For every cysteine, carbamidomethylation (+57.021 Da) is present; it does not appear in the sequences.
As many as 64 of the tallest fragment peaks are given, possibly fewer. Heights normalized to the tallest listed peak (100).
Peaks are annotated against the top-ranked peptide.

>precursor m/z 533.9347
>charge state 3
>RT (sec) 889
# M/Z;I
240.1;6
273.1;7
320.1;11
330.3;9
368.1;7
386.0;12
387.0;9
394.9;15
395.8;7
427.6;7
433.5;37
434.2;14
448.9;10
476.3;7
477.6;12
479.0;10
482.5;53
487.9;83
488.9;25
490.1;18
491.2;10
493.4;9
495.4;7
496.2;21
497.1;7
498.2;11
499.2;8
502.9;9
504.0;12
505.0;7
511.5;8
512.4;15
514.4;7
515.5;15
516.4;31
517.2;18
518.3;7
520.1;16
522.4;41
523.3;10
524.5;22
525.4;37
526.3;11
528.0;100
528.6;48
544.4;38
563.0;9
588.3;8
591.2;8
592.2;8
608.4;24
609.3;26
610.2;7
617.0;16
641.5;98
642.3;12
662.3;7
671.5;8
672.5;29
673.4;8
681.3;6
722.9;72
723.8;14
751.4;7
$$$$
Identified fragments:
m/z 240.1: b2-NH3
m/z 330.3: y5++
m/z 368.1: b3-NH3
m/z 394.9: y6++
m/z 434.2: y3
m/z 487.9: y8++
m/z 496.2: b4-NH3
m/z 497.1: b4-NH3 isotope
m/z 528.0: precursor-H2O+++
m/z 544.4: y9++ or y4-H2O
m/z 608.4: y10++ or b5-H2O
m/z 609.3: b5-NH3
m/z 610.2: b5-NH3 isotope
m/z 641.5: y5-H2O
m/z 642.3: y5-H2O isotope
m/z 672.5: y11++
Rank 1: QQQQLGEEPQKMR
Confidence in the match: firm
Modified residues: none; Elemental formula: C65H110N22O23S; Calculated monoisotopic mass: 1598.7835 Da; Precursor mass error: -0.8 ppm; Intensity explained: 40%; Bonds covered: 5 of 12; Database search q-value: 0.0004; Order taken from the database: Q3-L5, G6-E7, P9-Q10, K11-R13

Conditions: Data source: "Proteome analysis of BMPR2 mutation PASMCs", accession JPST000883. The sample was obtained from Mus musculus. Digestion protease: trypsin. Acquisition was done on Orbitrap Fusion ETD. MS2 resolution: low (0.5 m/z tolerance).